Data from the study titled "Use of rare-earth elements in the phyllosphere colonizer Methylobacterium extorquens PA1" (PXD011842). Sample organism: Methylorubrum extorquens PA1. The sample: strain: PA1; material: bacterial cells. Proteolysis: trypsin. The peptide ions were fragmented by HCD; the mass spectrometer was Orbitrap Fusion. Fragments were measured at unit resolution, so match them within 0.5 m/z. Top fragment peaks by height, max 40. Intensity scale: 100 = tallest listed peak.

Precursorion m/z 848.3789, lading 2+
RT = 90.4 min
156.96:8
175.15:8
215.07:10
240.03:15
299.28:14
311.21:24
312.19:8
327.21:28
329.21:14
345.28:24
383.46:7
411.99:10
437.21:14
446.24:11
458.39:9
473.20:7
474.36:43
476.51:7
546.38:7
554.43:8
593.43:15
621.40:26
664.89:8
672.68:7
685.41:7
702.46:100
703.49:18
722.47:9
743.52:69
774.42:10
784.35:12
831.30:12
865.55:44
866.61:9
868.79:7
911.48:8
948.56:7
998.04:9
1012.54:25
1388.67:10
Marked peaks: 175.15 -> y1, 327.21 -> y3-H2O, 345.28 -> y3, 474.36 -> y4, 685.41 -> y6-NH3, 702.46 -> y6, 703.49 -> y6 13C, 743.52 -> y12(2+), 831.30 -> b7, 865.55 -> y7, 866.61 -> y7 13C, 1012.54 -> y8, 1388.67 -> y11
Candidate peptides:
- (-17.03)-QVPSC(+57.02)EFYPMEAVR: near certain, 99%
Modifications: cyclisation to pyroglutamate on the N-terminus and carbamidomethylation on C5 | Chemical formula: C75H110N18O23S2 | Monoisotopic mass: 1694.7433 Da | Precursor error: -0.0 ppm | Matched intensity: 57% | Backbone bonds with an ion: 8 of 13 | Protein match: UDP-glucose 4-epimerase (capD, A0A2N9ALR5) | Residues: 85-98 | Taxon: Methylorubrum extorquens | Measured neutral mass: 1694.743 Da | Residues the ladder does not order: Q1-V2, S4-E6, P9-M10, A12-V13